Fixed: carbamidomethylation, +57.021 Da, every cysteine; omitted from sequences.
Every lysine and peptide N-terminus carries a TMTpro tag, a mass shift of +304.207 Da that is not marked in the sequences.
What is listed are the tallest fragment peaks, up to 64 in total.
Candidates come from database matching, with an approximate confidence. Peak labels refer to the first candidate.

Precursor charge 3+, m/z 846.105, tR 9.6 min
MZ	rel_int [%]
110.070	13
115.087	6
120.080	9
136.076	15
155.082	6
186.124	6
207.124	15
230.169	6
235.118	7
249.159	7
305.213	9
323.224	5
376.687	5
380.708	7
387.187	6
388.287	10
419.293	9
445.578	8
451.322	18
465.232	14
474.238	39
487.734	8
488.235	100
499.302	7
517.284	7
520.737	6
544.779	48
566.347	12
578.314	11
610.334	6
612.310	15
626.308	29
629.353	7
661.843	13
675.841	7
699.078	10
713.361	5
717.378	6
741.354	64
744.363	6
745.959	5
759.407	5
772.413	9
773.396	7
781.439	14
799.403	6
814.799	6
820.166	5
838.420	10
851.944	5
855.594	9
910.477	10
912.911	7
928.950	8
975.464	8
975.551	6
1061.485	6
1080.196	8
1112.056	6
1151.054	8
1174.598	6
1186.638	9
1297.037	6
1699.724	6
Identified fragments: 110.070: immonium H | 120.080: immonium F | 136.076: immonium Y | 207.124: internal-PH-CO | 235.118: internal-PH | 305.213: cleaved tag | 451.322: y(1) | 488.235: b(5)^2 | 544.779: b(6)^2 | 566.347: y(2) | 610.334: internal-PHLYV | 612.310: b(2) | 626.308: b(7)^2 | 675.841: b(8)^2 | 713.361: a(3) | 741.354: b(3) | 772.413: y(10)-H2O^2 | 773.396: internal-PHLYVY | 781.439: y(4) | 910.477: y(5) | 975.464: b(5) | 1186.638: y(7)
Proposed peptides:
1. CFEPHLYVYIESQDK (confident)
PTMs: only the fixed ones | Formula: C104[13C]14H176N22[15N]4O33S | Theoretical neutral mass: 2535.2965 Da | Explained intensity: 57% | Protein: Vacuolar protein sorting-associated protein 53 homolog (VPS53, Q5VIR6) | Neutral mass: 2535.293 Da

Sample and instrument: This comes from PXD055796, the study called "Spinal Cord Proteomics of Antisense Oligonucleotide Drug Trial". The specimen is from Homo sapiens. Sample details: run type: fraction series; material: spinal cord tissue; extract: high-pH reversed-phase peptide fraction; fraction: 86. Cleaved with trypsin. Fragment spectra were generated by HCD and measured on Orbitrap Astral.